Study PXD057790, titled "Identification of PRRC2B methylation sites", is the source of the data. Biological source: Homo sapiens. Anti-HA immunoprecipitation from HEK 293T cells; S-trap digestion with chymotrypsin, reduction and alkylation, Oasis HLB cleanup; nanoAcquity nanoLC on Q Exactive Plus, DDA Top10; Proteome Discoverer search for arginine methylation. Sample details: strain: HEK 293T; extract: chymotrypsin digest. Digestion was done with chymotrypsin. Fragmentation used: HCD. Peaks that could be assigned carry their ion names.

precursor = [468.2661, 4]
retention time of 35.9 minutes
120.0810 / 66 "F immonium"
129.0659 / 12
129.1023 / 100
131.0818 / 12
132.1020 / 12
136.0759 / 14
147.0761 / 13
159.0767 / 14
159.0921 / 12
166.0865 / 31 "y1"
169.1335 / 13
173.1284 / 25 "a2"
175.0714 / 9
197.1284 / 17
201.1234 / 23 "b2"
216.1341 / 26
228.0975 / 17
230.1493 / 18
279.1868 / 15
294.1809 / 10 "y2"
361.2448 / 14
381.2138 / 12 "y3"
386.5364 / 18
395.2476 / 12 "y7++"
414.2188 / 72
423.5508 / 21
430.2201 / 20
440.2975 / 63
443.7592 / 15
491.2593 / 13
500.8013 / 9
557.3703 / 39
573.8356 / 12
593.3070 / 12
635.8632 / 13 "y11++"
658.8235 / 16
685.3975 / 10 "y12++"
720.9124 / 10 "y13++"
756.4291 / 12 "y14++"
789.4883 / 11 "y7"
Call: LSSAAAVSKEHPVVISKF (0.99)
Theoretical neutral mass: 1869.0360 Da | Precursor error: -0.4 ppm | Explained intensity: 27% | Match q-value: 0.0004 | Source protein: Multifunctional protein CAD (CAD, P27708) | Protein positions: 1111-1128 | Neutral mass: 1869.035 Da